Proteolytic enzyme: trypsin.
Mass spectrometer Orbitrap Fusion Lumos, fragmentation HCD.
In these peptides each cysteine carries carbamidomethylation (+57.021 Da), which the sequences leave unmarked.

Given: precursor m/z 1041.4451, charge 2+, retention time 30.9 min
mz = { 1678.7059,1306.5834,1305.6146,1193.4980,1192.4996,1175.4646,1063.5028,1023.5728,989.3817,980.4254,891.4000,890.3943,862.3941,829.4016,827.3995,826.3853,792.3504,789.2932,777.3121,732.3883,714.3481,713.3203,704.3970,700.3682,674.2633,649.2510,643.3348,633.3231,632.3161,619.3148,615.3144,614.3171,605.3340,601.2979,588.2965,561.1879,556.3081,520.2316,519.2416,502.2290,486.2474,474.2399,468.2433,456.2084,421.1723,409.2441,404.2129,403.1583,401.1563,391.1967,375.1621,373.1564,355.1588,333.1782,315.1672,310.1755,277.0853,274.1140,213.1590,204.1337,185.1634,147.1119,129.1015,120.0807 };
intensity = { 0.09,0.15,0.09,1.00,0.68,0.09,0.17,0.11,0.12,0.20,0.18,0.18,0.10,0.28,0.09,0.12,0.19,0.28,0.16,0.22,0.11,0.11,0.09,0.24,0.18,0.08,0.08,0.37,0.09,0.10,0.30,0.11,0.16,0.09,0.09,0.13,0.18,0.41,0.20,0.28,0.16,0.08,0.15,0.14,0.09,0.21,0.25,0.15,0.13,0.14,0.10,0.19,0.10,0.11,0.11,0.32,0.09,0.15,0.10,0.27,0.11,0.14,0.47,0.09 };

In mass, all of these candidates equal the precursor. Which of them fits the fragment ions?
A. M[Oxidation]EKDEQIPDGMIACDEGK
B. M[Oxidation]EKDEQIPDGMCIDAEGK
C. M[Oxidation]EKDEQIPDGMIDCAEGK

Candidate B.

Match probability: 0.99
Ion assignments: 1193.50 y11 13C, 1192.50 y11, 129.10 y1-H2O, 204.13 y2, 404.21 y4, 519.24 y5, 980.43 y9, 792.35 y7, 891.40 b7 13C, 890.39 b7, 674.26 internal PDGMCI, 777.31 b6, 468.24 internal EQIP, 147.11 y1, 456.21 b4-CH4SO, 333.18 y3, 315.17 y3-H2O, 614.32 y6-H2O, 862.39 a7, 1678.71 b14, 277.09 b2, 632.32 y6, 1175.46 y11-NH3, 649.25 b5